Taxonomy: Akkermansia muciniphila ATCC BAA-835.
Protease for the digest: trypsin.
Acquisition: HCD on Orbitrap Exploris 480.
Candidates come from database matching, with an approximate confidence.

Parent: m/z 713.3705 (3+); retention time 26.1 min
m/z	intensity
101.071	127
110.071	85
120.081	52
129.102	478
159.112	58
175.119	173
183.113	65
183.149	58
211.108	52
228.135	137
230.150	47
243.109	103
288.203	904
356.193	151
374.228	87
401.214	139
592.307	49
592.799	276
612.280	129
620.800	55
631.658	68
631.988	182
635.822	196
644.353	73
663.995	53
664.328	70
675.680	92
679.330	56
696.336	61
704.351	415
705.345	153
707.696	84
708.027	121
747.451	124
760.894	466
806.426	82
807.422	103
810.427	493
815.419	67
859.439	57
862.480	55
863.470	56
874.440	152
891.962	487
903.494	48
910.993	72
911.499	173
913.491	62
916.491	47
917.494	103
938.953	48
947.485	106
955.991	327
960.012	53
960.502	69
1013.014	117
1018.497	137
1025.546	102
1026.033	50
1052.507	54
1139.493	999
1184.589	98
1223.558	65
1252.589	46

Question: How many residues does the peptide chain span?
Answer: A total of 18 residues.

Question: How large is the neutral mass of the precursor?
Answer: First m/z − 1.00728, then × 3: 2137.090 Da.

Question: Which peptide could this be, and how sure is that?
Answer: LNQYVLHSYGRYPMAAVR (high, 99%)

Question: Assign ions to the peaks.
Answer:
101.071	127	imm. Q
110.071	85	imm. H
120.081	52	n/a
129.102	478	n/a
159.112	58	n/a
175.119	173	y1
183.113	65	n/a
183.149	58	n/a
211.108	52	b2-NH3
228.135	137	b2
230.150	47	n/a
243.109	103	n/a
288.203	904	n/a
356.193	151	b3
374.228	87	n/a
401.214	139	n/a
592.307	49	y10++
592.799	276	n/a
612.280	129	n/a
620.800	55	n/a
631.658	68	n/a
631.988	182	n/a
635.822	196	y11++
644.353	73	y6
663.995	53	n/a
664.328	70	n/a
675.680	92	y17+++
679.330	56	n/a
696.336	61	n/a
704.351	415	y12++
705.345	153	n/a
707.696	84	parent-NH3+++
708.027	121	parent-NH3+++ isotope
747.451	124	n/a
760.894	466	y13++
806.426	82	n/a
807.422	103	y7
810.427	493	y14++
815.419	67	n/a
859.439	57	n/a
862.480	55	n/a
863.470	56	n/a
874.440	152	n/a
891.962	487	y15++
903.494	48	n/a
910.993	72	n/a
911.499	173	n/a
913.491	62	n/a
916.491	47	n/a
917.494	103	n/a
938.953	48	n/a
947.485	106	n/a
955.991	327	y16++
960.012	53	n/a
960.502	69	n/a
1013.014	117	y17++
1018.497	137	n/a
1025.546	102	n/a
1026.033	50	n/a
1052.507	54	n/a
1139.493	999	n/a
1184.589	98	n/a
1223.558	65	n/a
1252.589	46	n/a